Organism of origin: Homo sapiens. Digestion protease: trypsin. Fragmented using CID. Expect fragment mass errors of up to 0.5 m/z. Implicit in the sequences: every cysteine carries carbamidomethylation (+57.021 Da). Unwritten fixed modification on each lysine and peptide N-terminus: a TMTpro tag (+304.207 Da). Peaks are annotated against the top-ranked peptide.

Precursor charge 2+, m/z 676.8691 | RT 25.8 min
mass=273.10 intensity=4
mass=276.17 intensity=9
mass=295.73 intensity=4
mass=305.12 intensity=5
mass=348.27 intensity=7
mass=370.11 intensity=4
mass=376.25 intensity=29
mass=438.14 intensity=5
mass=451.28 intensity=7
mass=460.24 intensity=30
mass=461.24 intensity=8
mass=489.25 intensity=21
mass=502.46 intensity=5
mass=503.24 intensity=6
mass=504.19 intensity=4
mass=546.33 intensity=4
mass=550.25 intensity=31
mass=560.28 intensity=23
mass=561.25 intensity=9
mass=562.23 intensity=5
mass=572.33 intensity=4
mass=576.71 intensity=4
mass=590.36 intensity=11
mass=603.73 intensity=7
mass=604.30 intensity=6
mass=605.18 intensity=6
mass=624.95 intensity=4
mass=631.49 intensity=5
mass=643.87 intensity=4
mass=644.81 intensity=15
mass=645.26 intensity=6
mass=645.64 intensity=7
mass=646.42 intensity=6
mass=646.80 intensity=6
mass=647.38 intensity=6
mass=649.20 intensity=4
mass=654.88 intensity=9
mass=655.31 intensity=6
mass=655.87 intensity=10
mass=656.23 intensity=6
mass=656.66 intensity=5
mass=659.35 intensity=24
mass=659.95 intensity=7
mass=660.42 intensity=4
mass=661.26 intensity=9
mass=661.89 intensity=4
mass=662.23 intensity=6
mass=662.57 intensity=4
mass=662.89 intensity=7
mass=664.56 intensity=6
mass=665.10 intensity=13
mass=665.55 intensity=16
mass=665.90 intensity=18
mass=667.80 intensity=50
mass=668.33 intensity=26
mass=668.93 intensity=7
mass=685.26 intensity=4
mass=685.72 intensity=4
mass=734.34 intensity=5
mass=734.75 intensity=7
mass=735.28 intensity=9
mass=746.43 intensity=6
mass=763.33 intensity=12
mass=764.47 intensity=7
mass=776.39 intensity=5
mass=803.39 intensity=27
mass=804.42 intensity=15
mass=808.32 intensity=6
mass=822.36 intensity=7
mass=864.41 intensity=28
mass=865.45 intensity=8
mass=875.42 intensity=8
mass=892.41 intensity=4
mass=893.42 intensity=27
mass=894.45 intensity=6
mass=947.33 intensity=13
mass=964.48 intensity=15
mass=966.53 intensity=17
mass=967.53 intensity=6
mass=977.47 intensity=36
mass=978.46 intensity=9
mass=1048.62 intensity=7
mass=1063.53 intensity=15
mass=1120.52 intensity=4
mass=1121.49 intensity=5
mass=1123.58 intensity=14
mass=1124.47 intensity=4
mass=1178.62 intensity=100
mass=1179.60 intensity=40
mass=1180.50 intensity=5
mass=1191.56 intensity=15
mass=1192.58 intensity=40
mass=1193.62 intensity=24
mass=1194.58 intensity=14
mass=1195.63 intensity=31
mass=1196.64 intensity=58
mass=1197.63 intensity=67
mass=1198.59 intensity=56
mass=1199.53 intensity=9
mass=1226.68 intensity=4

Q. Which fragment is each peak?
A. y4 (460.24), y7 (763.33), y8 (864.41), y9 (977.47), b1 (376.25), b3 (590.36), b5 (764.47), b6 (893.42), b7 (964.48), b8 (1063.53), b9 (1178.62), y2-NH3 (273.10), b4-H2O (659.35), b5-H2O (746.43), b6-H2O (875.42), a1 (348.27), b2 or y9++ (489.25), p-H2O++ (667.80), b6 isotope (894.45), y9 isotope (978.46), b9 isotope (1179.60)

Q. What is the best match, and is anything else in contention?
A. AITSSEAVDR (firm)